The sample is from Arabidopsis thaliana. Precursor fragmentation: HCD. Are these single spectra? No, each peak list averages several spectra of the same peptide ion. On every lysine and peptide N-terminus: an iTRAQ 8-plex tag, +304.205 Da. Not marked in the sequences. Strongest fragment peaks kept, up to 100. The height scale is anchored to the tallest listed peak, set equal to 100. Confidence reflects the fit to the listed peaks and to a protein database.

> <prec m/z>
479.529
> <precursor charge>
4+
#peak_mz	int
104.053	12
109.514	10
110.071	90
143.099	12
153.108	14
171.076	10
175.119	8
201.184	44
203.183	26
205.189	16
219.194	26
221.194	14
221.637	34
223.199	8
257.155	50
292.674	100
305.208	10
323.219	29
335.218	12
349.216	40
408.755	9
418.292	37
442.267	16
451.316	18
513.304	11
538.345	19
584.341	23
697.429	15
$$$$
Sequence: HAALFTSTIMSK
Certainty: 0.99
Intensity explained: 61%; Bond coverage: 6 of 11; Source protein: Thiamine thiazole synthase, chloroplastic (THI1, Q38814); Residues the ladder does not order: F5-M10
Annotation:
104.053,immonium M
110.071,immonium H
221.637,b(1)++
257.155,b(2)++
292.674,b(3)++
305.208,cleaved tag
349.216,b(4)++
442.267,b(1)
451.316,y(1)
513.304,b(2)
538.345,y(2)
584.341,b(3)
697.429,b(4)